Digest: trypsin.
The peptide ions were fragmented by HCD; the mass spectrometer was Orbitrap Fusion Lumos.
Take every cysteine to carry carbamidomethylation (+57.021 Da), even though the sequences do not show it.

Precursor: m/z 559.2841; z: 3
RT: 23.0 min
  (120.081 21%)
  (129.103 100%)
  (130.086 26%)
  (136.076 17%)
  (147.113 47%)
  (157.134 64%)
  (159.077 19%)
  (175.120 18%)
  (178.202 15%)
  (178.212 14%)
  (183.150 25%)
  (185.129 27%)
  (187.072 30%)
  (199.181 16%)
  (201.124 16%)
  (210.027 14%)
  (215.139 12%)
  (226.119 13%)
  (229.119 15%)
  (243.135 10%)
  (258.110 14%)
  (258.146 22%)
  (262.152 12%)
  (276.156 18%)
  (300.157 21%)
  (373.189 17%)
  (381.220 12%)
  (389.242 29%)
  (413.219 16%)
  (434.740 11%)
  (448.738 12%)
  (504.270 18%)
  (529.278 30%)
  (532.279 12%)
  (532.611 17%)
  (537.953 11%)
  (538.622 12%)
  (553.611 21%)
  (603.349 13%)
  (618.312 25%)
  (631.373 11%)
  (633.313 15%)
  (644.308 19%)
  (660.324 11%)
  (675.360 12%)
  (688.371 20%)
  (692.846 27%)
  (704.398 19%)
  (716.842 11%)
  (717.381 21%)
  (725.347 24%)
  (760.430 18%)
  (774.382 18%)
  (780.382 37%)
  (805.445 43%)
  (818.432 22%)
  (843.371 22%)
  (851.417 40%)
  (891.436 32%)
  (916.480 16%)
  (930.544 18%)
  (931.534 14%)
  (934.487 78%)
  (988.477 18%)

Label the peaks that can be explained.
129.103 [y1-H2O], 147.113 [y1], 851.417 [y7], 780.382 [y6], 389.242 [y3], 130.086 [y1-NH3], 258.146 [y2-H2O], 553.611 [precursor-NH3+++], 120.081 [F immonium], 300.157 [int. VEA], 688.371 [b6], 644.308 [b11++], 504.270 [y4], 988.477 [y8], 276.156 [y2], 774.382 [y13++], 413.219 [b7++], 633.313 [y5], 448.738 [b8++], 660.324 [y11++], 537.953 [precursor-CH4SO+++]

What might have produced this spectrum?
KVEAIM(+15.99)HAFEN(+0.98)LEK - almost certain, 99%

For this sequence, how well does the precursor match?
Calculated m/z: 559.2835; error: +1.1 ppm.